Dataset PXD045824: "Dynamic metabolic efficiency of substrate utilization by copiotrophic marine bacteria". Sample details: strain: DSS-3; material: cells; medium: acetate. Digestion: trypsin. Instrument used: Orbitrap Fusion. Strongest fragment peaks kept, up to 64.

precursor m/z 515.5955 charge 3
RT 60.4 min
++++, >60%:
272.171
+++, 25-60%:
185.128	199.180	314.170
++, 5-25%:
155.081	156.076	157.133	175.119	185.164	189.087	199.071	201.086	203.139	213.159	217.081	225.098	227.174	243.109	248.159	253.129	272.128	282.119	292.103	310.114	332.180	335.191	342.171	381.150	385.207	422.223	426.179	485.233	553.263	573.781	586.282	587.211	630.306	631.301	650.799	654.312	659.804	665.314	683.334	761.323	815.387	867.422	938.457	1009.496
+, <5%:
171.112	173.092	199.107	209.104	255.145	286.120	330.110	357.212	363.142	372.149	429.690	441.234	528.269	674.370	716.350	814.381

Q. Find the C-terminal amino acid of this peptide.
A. Residue: lysine (K).

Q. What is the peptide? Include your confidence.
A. {"LLGN(+0.98)HAANVTMSSTK": 0.98}

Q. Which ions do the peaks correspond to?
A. 248.159 y2; 335.191 y3; 422.223 y4; 553.263 y5; 654.312 y6; 867.422 y8; 938.457 y9; 1009.496 y10; 573.781 y11++; 659.804 y13++; 716.350 y14++; 227.174 b2; 650.799 y13-H2O++; 199.180 a2; 310.114 GN(+0.98)H internal; 381.150 GN(+0.98)HA internal

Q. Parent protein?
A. 3-oxoacyl-[acyl-carrier-protein] synthase 2 (fabF, Q5LR60, Ruegeria pomeroyi), residues 330 to 344.

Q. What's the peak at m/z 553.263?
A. For m/z 553.263, the assignment is y5: the last 5 residues (MSSTK), charge 1+.

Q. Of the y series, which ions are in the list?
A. y2, y3, y4, y5, y6, y8, y9, y10, y11, y13 and y14.